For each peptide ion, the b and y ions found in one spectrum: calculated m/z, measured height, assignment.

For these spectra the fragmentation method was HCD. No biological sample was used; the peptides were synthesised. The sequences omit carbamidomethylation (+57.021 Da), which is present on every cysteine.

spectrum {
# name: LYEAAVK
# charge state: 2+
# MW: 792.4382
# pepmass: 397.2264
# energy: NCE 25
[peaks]
mz 680.361, intensity 81, ann y6 | mz 517.298, intensity 100, ann y5 | mz 406.197, intensity 2, ann b3 | mz 388.255, intensity 15, ann y4 | mz 340.684, intensity 3, ann y6++
mz 317.218, intensity 4, ann y3 | mz 277.155, intensity 19, ann b2 | mz 246.181, intensity 7, ann y2 | mz 147.113, intensity 7, ann y1
}

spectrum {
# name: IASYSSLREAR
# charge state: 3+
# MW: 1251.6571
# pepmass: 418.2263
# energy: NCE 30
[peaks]
mz 570.294, intensity 100, ann y10++ | mz 534.775, intensity 84, ann y9++ | mz 491.259, intensity 8, ann y8++ | mz 409.728, intensity 5, ann y7++ | mz 375.199, intensity 2, ann y3
mz 366.212, intensity 1, ann y6++ | mz 246.156, intensity 14, ann y2 | mz 185.128, intensity 8, ann b2 | mz 175.119, intensity 5, ann y1
}

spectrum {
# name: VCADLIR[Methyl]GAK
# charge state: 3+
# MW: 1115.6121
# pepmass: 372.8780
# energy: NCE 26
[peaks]
mz 857.520, intensity 7, ann y8 | mz 786.483, intensity 29, ann y7 | mz 671.456, intensity 16, ann y6 | mz 558.372, intensity 17, ann y5 | mz 509.279, intensity 100, ann y9++
mz 445.288, intensity 7, ann y4 | mz 429.264, intensity 63, ann y8++ | mz 393.745, intensity 15, ann y7++ | mz 336.232, intensity 19, ann y6++ | mz 275.171, intensity 3, ann y3
mz 260.106, intensity 8, ann b2 | mz 147.113, intensity 7, ann y1
}

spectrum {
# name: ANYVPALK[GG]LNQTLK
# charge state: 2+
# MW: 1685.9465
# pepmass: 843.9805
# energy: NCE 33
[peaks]
mz 1338.810, intensity 5, ann y11 | mz 1239.742, intensity 100, ann y10 | mz 1142.689, intensity 8, ann y9 | mz 1071.652, intensity 10, ann y8 | mz 958.568, intensity 12, ann y7
mz 751.440, intensity 7, ann y12++ | mz 716.430, intensity 18, ann y6 | mz 669.909, intensity 4, ann y11++ | mz 620.375, intensity 43, ann y10++ | mz 603.346, intensity 16, ann y5
mz 571.848, intensity 2, ann y9++ | mz 536.330, intensity 4, ann y8++ | mz 489.303, intensity 3, ann y4 | mz 479.788, intensity 1, ann y7++ | mz 448.219, intensity 5, ann b4
mz 361.245, intensity 4, ann y3 | mz 349.151, intensity 97, ann b3 | mz 260.197, intensity 3, ann y2 | mz 186.087, intensity 81, ann b2 | mz 147.113, intensity 4, ann y1
}

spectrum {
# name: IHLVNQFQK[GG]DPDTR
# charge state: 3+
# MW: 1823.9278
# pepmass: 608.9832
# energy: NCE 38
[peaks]
mz 1120.538, intensity 7, ann y8 | mz 980.531, intensity 4, ann b8 | mz 973.470, intensity 11, ann y7 | mz 845.411, intensity 16, ann y6 | mz 705.404, intensity 9, ann b6
mz 603.273, intensity 16, ann y5 | mz 577.346, intensity 10, ann b5 | mz 488.246, intensity 100, ann y4 | mz 463.303, intensity 7, ann b4 | mz 391.194, intensity 6, ann y3
mz 364.234, intensity 24, ann b3 | mz 276.167, intensity 53, ann y2 | mz 251.150, intensity 47, ann b2 | mz 244.627, intensity 4, ann y4++ | mz 175.119, intensity 18, ann y1
}

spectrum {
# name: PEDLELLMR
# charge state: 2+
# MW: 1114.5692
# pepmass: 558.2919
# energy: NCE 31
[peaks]
mz 1018.524, intensity 71, ann y8 | mz 889.481, intensity 100, ann y7 | mz 774.454, intensity 32, ann y6 | mz 697.340, intensity 4, ann b6 | mz 661.370, intensity 34, ann y5
mz 584.256, intensity 6, ann b5 | mz 532.328, intensity 26, ann y4 | mz 455.214, intensity 7, ann b4 | mz 419.243, intensity 11, ann y3 | mz 342.130, intensity 36, ann b3
mz 306.159, intensity 7, ann y2 | mz 227.103, intensity 32, ann b2 | mz 175.119, intensity 10, ann y1
}

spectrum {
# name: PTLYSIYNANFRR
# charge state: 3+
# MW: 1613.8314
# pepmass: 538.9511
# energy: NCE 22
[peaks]
mz 759.397, intensity 60, ann y12++ | mz 708.873, intensity 100, ann y11++ | mz 652.331, intensity 60, ann y10++ | mz 570.799, intensity 40, ann y9++ | mz 199.108, intensity 30, ann b2
}

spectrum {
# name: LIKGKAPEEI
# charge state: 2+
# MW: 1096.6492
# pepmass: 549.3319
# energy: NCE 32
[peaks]
mz 984.572, intensity 6, ann y9 | mz 966.562, intensity 6, ann b9 | mz 871.488, intensity 100, ann y8 | mz 837.519, intensity 6, ann b8 | mz 743.393, intensity 46, ann y7
mz 686.372, intensity 4, ann y6 | mz 611.424, intensity 6, ann b6 | mz 558.277, intensity 14, ann y5 | mz 540.387, intensity 3, ann b5 | mz 492.790, intensity 22, ann y9++
mz 487.240, intensity 35, ann y4 | mz 483.785, intensity 13, ann b9++ | mz 436.248, intensity 54, ann y8++ | mz 419.263, intensity 5, ann b8++ | mz 412.292, intensity 2, ann b4
mz 261.145, intensity 4, ann y2 | mz 227.175, intensity 15, ann b2 | mz 132.102, intensity 14, ann y1
}

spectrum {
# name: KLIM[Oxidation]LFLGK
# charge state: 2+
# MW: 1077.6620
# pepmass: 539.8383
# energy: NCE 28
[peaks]
mz 950.574, intensity 75, ann y8 | mz 932.564, intensity 20, ann b8 | mz 875.542, intensity 34, ann b7 | mz 837.490, intensity 100, ann y7 | mz 762.458, intensity 27, ann b6
mz 724.406, intensity 41, ann y6 | mz 615.390, intensity 20, ann b5 | mz 577.371, intensity 25, ann y5 | mz 502.306, intensity 7, ann b4 | mz 475.791, intensity 4, ann y8++
mz 466.786, intensity 2, ann b8++ | mz 464.287, intensity 23, ann y4 | mz 419.249, intensity 9, ann y7++ | mz 381.733, intensity 4, ann b6++ | mz 355.270, intensity 20, ann b3
mz 317.218, intensity 36, ann y3 | mz 242.186, intensity 25, ann b2 | mz 204.134, intensity 89, ann y2 | mz 147.113, intensity 34, ann y1
}